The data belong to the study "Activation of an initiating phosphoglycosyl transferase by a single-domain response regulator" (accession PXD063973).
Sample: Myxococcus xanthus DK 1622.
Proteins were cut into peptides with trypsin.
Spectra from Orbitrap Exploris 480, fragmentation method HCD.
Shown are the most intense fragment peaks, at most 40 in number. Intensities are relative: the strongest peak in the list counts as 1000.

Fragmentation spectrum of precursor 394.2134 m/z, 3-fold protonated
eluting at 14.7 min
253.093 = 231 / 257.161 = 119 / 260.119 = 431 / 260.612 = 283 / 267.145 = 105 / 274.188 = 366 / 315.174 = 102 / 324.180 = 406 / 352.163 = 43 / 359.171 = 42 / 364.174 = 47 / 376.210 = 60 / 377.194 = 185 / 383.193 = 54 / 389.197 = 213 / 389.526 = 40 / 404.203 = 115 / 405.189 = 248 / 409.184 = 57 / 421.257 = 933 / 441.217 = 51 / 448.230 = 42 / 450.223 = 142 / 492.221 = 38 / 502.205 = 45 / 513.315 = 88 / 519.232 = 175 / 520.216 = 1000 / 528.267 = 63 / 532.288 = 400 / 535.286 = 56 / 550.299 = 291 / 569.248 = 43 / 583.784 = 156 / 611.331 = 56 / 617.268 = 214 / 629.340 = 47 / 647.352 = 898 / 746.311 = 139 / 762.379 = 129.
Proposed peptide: HATGAMVPAAVR (probable, 90%)
PTMs: none | Chemical formula: C50H85N17O14S | Bond coverage: 4 of 11 | Source protein: FHA/GAF domain protein (MXAN_6571, Q1CY30) | Residues: 214-225 | Residues whose order the peaks leave open: H1-M6, V11-R12
Matched peaks: 274.188 (y2); 513.315 (y5); 257.161 (y5 2+); 569.248 (b6); 383.193 (b8 2+)
Apparently also in the isolation window: QGVHDPEFVR [z=3] - 421.257 (y3); 550.299 (y4); 647.352 (y5); 762.379 (y6)